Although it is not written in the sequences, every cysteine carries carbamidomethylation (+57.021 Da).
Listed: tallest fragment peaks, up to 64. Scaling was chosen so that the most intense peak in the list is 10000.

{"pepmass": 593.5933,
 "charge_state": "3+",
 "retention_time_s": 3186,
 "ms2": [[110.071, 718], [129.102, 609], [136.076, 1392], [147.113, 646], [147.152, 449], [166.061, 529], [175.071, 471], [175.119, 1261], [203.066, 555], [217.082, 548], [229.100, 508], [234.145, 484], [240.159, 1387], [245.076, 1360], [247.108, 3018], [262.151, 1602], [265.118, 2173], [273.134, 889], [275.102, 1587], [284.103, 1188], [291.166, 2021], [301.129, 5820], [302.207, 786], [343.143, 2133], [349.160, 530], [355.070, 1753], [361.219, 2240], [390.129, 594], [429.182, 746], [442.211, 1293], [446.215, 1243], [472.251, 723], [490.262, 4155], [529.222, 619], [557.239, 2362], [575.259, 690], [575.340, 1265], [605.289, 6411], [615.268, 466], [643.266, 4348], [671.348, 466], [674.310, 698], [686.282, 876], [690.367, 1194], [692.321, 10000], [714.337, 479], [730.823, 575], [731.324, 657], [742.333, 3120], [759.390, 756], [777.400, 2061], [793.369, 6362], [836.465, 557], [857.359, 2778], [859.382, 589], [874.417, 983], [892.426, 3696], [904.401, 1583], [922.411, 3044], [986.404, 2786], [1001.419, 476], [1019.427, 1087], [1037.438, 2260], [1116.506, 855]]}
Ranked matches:
  YHPMNVDETSDEVSR 0.99
Modifications: none
Molecular formula: C73H111N21O29S
Calculated monoisotopic mass: 1777.7577 Da
Backbone bonds with an ion: 12 of 14
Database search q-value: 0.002
Protein's organism: Saccharomyces cerevisiae
What each peak is: 692.321 = y6, 605.289 = y5, 793.369 = y7, 301.129 = b2, 643.266 = b5, 490.262 = y4, 742.333 = b6, 922.411 = y8, 986.404 = b8, 857.359 = b7, 557.239 = internal PMNVD, 1037.438 = y9, 361.219 = y3, 265.118 = b4(2+), 343.143 = internal PMN, 262.151 = y2, 904.401 = y8-H2O, 136.076 = Imm-Y, 245.076 = internal DE, 442.211 = internal PMNV, 175.119 = y1, 1019.427 = y9-H2O, 273.134 = a2, 686.282 = internal PMNVDE, 429.182 = b7(2+), 472.251 = y4-H2O, 110.071 = Imm-H, 674.310 = y6-H2O, 731.324 = y13-H2O(2+) M+1, 529.222 = b4, 730.823 = y13-H2O(2+), 203.066 = internal SD, 217.082 = internal DE-CO, 229.100 = internal PM, 714.337 = a6, 175.071 = internal SD-CO, 615.268 = a5

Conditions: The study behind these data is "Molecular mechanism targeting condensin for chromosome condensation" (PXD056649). Derived from Saccharomyces cerevisiae. Purified proteins crosslinked with BS3 (or EDC/NHS), resolved by SDS-PAGE, bands reduced, alkylated, digested with GluC plus trypsin or trypsin only; EASY-Spray 50 cm C18 nanoLC, Orbitrap Fusion Lumos, high/high MS and MS2 in Orbitrap. Conditions of this sample: material: recombinant full-length Sgo1 with condensin holo-complex; treatment: BS3 crosslinking; extract: gel band, GluC then trypsin digest. The protein sample was treated with trypsin for digestion. Note that the instrument was Orbitrap Fusion Lumos.